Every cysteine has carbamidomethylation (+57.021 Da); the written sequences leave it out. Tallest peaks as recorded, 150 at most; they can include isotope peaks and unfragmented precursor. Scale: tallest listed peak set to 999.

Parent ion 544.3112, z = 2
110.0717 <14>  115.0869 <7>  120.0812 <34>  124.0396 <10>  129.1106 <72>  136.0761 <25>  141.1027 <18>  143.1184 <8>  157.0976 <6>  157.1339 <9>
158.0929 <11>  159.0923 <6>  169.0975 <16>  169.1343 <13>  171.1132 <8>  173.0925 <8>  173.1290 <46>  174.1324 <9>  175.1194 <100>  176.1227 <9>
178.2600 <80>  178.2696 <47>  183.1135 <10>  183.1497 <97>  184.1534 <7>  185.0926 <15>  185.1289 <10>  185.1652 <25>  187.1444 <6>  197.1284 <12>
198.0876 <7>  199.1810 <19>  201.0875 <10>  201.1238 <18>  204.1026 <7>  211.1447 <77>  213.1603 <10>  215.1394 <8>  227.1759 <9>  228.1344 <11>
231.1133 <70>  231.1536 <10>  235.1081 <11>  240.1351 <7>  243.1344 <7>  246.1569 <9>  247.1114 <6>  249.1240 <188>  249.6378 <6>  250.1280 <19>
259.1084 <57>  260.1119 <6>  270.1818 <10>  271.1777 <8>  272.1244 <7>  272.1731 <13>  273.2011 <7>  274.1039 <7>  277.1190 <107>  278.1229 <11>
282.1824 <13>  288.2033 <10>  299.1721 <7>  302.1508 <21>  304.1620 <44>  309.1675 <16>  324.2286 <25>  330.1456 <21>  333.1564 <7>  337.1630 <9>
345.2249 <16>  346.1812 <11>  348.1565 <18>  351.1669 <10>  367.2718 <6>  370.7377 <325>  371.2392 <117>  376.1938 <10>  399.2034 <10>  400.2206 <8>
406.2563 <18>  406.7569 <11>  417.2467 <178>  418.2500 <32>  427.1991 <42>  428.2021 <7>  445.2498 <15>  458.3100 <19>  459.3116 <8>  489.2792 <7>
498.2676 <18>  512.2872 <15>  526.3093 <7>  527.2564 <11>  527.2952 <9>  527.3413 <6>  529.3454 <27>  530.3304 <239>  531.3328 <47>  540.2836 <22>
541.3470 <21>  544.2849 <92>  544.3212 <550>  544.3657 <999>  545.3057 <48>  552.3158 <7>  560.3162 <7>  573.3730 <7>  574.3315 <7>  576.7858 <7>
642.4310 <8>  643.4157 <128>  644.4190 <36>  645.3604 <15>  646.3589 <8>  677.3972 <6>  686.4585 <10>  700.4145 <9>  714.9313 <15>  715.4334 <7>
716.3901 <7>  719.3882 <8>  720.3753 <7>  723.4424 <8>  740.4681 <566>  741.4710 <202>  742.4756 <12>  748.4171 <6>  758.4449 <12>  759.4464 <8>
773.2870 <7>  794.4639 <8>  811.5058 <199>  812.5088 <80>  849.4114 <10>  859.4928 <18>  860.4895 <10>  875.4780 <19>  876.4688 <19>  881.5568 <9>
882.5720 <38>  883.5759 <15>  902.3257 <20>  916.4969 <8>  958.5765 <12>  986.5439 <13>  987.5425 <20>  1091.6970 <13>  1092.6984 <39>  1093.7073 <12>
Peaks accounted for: 175.12 is y1 +R, 304.16 is y2 +E, 417.25 is y3 +I, 530.33 is y4 +I, 643.42 is y5 +L, 740.47 is y6 +P, 370.74 is y6^2, 811.51 is y7 +A, 406.26 is y7^2, 958.58 is y8 +F, 277.12 is b2 +EF, 348.16 is b3 +A, 158.09 is y1-NH3, 400.22 is y3-NH3, 723.44 is y6-NH3, 259.11 is b2-H2O, 330.15 is b3-H2O, 427.20 is b4-H2O, 540.28 is b5-H2O, 249.12 is a2, 141.10 is internal AP-CO, 169.10 is internal AP, 183.15 is internal PL-CO, 199.18 is internal LI-CO, 211.14 is internal PL, 215.14 is internal IE-CO, 227.18 is internal LI, 243.13 is internal IE, 282.18 is internal APL, 324.23 is internal PLI, 120.08 is F immonium, 176.12 is y1 M+1, 184.15 is internal PL-CO M+1, 250.13 is a2 M+1, 260.11 is b2-H2O M+1, 278.12 is b2 M+1, 371.24 is y6^2 M+1, 406.76 is y7^2 M+1, 418.25 is y3 M+1, 428.20 is b4-H2O M+1, 531.33 is y4 M+1, 644.42 is y5 M+1, 741.47 is y6 M+1, 742.48 is y6 M+2, 812.51 is y7 M+1
Candidate sequences:
- EFAPLIIER (99%)
Modifications: none
Calculated mass: 1086.6073 Da
Mass error: +0.5 ppm
Bonds covered: 8 of 8
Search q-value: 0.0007
Neutral mass: 1086.608 Da
Stretches of unproven order: none
Further peaks fit a co-eluting peptide: SLAAGHPLPAAIALVAR (3+, m/z 543.33): 201.12 is b2, 246.16 is y2, 345.22 is y3, 458.31 is y4, 529.35 is y5, 642.43 is y6, 881.56 is y9, 986.54 is b11, 1091.70 is y11

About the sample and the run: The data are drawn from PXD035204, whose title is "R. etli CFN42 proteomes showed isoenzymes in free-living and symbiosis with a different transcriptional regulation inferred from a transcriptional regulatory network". The specimen is from Rhizobium etli CFN 42. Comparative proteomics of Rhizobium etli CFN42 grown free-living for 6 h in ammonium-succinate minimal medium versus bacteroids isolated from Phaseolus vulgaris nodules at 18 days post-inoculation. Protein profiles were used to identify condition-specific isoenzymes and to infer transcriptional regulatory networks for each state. Conditions of this sample: strain: CFN42; material: free-living cells; setting: free-living culture; time: 6 h growth; medium: minimal medium with ammonium chloride and succinate. Digestion of the proteins employed trypsin. Tandem mass spectra were obtained on LTQ by means of HCD fragmentation.